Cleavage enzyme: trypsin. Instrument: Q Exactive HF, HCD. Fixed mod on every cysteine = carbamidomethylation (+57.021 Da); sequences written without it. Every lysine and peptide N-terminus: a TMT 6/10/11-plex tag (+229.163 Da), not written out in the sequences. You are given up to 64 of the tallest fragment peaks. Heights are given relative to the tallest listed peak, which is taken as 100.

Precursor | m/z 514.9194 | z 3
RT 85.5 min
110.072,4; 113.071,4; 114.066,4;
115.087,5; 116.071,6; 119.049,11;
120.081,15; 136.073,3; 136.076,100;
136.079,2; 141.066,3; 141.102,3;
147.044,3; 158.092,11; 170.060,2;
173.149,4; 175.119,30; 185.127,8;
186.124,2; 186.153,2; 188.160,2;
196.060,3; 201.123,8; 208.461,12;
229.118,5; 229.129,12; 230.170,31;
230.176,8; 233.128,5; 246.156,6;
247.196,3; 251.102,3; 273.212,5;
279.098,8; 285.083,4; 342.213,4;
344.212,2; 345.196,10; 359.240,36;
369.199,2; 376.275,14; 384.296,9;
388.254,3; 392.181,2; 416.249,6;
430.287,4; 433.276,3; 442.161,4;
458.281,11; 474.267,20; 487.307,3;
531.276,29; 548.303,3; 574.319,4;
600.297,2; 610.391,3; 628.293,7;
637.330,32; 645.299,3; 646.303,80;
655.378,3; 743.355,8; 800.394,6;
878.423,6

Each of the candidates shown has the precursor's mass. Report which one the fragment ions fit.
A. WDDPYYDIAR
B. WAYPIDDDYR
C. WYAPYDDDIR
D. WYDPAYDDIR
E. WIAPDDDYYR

WDDPYYDIAR, listed as A.

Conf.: 0.99
Ions assigned:
immonium Y 136.08
y1-NH3 158.09
y1 175.12
int IA 185.13
int DI-CO 201.12
int DI 229.12
y2-NH3 229.13
whole tag 230.17
y2 246.16
int YD-CO 251.10
int YD 279.10
y3-NH3 342.21
y3 359.24
a1 388.25
int YDI 392.18
b1 416.25
int YYD 442.16
y4 474.27
b2 531.28
b3-H2O 628.29
y5 637.33
b3 646.30
b4 743.36
y6 800.39